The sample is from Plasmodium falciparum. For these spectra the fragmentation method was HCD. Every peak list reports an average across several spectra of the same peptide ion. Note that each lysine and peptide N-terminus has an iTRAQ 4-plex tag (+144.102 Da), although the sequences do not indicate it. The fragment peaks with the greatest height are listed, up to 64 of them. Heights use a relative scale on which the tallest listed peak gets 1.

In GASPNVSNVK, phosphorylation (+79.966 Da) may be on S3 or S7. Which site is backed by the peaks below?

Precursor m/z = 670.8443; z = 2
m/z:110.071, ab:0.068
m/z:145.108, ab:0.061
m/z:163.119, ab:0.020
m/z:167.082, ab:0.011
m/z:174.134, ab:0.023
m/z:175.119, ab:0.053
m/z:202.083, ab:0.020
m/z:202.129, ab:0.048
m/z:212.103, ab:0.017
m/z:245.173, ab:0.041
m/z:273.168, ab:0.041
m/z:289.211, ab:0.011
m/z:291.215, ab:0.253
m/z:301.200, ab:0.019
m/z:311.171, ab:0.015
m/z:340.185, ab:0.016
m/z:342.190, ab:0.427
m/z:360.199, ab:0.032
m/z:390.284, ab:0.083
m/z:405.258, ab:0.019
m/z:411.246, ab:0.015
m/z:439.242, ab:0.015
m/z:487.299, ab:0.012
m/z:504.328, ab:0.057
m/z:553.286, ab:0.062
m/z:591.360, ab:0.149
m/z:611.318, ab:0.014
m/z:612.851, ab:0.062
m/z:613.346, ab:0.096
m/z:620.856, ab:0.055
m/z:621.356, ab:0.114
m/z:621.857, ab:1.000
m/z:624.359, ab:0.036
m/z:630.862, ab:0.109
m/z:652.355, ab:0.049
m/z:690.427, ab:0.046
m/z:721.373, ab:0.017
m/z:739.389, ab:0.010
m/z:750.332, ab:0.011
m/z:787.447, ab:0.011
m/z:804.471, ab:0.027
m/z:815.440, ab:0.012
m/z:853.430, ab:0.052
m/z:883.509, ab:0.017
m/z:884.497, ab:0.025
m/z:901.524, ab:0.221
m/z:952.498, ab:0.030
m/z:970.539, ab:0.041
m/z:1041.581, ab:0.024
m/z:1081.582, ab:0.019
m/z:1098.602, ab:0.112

With the modification at S3, the peptide reads GAS(+79.97)PNVSNVK. The signal assigned to y4 at 591.360, y5 at 690.427 and y7 at 901.524 is compatible with S3 and not with S7.

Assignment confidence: firm
Fragment matches:
mz,ion
621.86,prec-H3PO4++
342.19,b3-H3PO4
291.22,y1
901.52,y7
591.36,y4
390.28,y2
553.29,b5-H3PO4
145.11,intact tag
504.33,y3
853.43,b8-H3PO4
652.36,b6-H3PO4
202.13,b1
690.43,y5
970.54,y8-H3PO4
245.17,a2
273.17,b2
952.50,b9-H3PO4
804.47,y6
884.50,y7-NH3
1041.58,y9-H3PO4
174.13,a1
202.08,int. SN
212.10,int. PN
883.51,y7-H2O
311.17,int. PNV
439.24,b4-H3PO4
611.32,int. PNVSNV
487.30,y3-NH3
750.33,b6
787.45,y6-NH3
739.39,b7-H3PO4